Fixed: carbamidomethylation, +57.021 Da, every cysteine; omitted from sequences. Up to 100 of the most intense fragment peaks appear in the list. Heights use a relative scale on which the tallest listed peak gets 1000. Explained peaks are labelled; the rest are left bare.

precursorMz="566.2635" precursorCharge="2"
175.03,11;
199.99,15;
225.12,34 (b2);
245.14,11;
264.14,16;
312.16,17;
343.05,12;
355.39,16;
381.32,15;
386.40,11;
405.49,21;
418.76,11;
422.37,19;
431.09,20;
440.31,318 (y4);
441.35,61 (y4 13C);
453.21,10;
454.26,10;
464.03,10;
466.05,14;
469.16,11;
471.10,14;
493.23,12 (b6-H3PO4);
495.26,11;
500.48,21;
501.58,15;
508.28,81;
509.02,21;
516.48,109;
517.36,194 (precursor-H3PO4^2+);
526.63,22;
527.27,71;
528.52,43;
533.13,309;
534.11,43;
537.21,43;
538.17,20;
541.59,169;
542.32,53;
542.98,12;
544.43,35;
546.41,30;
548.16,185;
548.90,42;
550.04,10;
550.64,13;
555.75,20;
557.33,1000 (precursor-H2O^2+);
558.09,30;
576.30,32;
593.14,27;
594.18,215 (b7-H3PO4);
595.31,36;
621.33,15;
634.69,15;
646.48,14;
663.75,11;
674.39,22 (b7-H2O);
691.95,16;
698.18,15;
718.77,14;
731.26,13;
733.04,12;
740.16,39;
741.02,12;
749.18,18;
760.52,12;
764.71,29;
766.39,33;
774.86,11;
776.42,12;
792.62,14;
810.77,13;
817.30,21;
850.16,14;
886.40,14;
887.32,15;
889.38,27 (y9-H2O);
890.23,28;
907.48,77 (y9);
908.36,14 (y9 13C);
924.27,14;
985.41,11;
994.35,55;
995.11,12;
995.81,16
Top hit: HSGT(ph)GATPPVK
Confidence: more likely than not, 75%
Could also be: HSGTGAT(ph)PPVK (less likely, 20%)
Taxon: Mus musculus
Measured neutral mass: 1130.512 Da

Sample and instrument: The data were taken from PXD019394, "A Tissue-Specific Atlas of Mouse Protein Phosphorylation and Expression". Sample species: Mus musculus. Part of a tissue atlas of mouse protein expression and phosphorylation across nine tissues. These runs hold brain protein expression profiled by GeLC-MS, with 12 gel slices, and testis phosphoproteome profiled by SCX fractionation and IMAC enrichment, with 12 fractions each injected twice. Sample conditions: run type: fraction series; material: testis; extract: phosphopeptides, SCX-IMAC enrichment; fraction: 11. Proteolytic enzyme: trypsin. Instrument: LTQ Orbitrap, CID. MS2 resolution: low (0.5 m/z tolerance).